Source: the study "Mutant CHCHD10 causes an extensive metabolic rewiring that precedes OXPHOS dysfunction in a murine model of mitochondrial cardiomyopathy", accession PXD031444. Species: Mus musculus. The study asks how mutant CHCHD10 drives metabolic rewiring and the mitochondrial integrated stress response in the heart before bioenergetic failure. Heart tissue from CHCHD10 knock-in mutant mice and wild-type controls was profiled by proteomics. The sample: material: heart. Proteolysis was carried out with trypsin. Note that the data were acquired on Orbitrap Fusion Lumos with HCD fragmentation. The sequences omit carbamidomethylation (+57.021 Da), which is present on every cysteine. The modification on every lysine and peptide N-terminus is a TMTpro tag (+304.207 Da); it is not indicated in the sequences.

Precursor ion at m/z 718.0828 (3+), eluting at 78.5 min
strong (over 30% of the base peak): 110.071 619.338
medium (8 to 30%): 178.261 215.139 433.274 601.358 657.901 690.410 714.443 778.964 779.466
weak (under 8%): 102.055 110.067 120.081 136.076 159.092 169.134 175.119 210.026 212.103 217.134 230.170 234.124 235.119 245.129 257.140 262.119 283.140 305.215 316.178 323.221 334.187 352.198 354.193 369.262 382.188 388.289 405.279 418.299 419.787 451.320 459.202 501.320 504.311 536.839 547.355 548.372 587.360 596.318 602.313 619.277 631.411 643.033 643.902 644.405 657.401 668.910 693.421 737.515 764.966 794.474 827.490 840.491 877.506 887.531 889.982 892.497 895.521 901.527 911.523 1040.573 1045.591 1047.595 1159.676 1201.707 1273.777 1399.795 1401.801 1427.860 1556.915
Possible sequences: {"KTYAEILEPFHPV": 0.99}
Modified residues: only the fixed ones
Molecular formula: C90[13C]14H160N18[15N]4O26
Theoretical neutral mass: 2151.2225 Da
Precursor error: +1.9 ppm
Intensity explained: 50%
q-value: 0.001
Neutral mass: 2151.227 Da
Peptide ends: one end was not made by the enzyme
Order not shown by the fragments: P12-V13
Assigned peaks:
110.071: immonium H
601.358: b5 2+
657.901: b6 2+
779.466: b8 2+ M+1
215.139: y2
778.964: b8 2+
714.443: b7 2+
305.215: cleaved tag
827.490: b9 2+
382.188: internal PFH
536.839: b4 2+
217.134: internal PF-CO
120.081: immonium F
334.187: y3-H2O
352.198: y3
1201.707: b5
596.318: y5
235.119: internal HP
136.076: immonium Y
369.262: b1 2+
737.515: b1
501.320: b3 2+
419.787: b2 2+
1556.915: b8
102.055: immonium E
245.129: internal PF